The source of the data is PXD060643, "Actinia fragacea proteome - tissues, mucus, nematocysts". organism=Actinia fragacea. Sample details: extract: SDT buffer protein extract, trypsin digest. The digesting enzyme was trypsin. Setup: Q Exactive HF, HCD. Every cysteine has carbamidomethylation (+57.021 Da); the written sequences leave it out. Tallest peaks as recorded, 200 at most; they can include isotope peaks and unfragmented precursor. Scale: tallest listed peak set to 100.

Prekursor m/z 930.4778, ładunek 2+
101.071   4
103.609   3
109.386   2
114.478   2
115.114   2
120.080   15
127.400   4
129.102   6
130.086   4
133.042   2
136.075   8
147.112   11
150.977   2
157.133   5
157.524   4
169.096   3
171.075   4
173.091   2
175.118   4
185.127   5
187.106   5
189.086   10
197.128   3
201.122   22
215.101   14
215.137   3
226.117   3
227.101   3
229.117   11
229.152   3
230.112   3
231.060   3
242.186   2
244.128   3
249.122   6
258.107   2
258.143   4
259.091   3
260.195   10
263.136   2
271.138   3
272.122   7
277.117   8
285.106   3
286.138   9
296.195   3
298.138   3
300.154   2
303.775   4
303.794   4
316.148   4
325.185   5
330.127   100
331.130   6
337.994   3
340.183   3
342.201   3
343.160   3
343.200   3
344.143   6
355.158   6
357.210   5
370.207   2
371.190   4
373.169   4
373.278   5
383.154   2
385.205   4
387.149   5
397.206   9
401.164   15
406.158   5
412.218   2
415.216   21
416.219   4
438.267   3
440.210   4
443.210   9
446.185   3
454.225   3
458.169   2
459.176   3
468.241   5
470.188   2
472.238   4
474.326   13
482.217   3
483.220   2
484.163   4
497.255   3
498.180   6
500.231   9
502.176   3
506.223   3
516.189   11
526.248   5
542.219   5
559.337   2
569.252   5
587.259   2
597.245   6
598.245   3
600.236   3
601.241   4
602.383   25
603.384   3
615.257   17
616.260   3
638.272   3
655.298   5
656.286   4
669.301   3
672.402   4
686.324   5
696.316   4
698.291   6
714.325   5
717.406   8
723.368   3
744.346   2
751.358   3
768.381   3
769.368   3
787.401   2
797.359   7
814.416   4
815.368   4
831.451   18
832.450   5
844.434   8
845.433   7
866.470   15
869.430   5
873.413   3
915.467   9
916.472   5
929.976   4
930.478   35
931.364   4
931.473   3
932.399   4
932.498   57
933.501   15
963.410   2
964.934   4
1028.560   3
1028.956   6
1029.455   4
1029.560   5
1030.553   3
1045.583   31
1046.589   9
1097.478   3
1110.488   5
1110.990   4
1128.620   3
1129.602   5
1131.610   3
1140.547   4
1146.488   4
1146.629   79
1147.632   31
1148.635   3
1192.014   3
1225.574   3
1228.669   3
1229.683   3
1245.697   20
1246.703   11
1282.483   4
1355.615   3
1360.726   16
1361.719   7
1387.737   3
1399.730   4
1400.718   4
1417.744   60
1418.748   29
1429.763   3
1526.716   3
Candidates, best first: {"VDDIGDVTITNDGATILK": "near certain"}
Modifications: none
Chemical formula: C79H134N20O31
Calculated monoisotopic mass: 1858.9524 Da
Precursor error: -6.1 ppm
Matched intensity: 66%
From protein: T-complex protein 1 subunit alpha (LOC116288248, A0A6P8H3E5)
Observed mass: 1858.941 Da
Annotated peaks: 129.102 y1-H2O, 130.086 y1-NH3, 147.112 y1, 173.091 internal AT, 187.106 a2, 197.128 internal TI-H2O, 201.122 internal VT, 215.101 b2, 215.137 internal TI, 229.117 internal DI, 230.112 internal GAT, 231.060 internal DD, 242.186 y2-H2O, 260.195 y2, 272.122 internal GDV, 286.138 internal DIG, 298.138 internal DVT-H2O, 316.148 internal DVT, 330.127 b3, 331.130 b3 iso1, 344.143 internal DDI, 373.169 internal GDVT, 373.278 y3, 385.205 internal IGDV, 401.164 internal DDIG, 415.216 a4, 416.219 a4 iso1, 443.210 b4, 472.238 a5, 474.326 y4, 482.217 b5-H2O, 500.231 b5, 587.259 a6, 597.245 b6-H2O, 598.245 b6-H2O iso1, 602.383 y6, 603.384 y6 iso1, 615.257 b6, 616.260 b6 iso1, 696.316 b7-H2O, 714.325 b7, 717.406 y7, 797.359 b8-H2O, 815.368 b8, 831.451 y8, 832.450 y8 iso1, 915.467 y9-NH3, 916.472 y9-NH3 iso1, 930.478 precursor^2, 932.498 y9, 933.501 y9 iso1, 1028.560 y10-NH3, 1045.583 y10, 1046.589 y10 iso1, 1128.620 y11-H2O, 1129.602 y11-NH3, 1146.629 y11, 1147.632 y11 iso1, 1148.635 y11 iso2, 1228.669 y12-NH3, 1229.683 y12-NH3 iso1, 1245.697 y12, 1246.703 y12 iso1, 1360.726 y13, 1361.719 y13 iso1, 1399.730 y14-H2O, 1417.744 y14, 1418.748 y14 iso1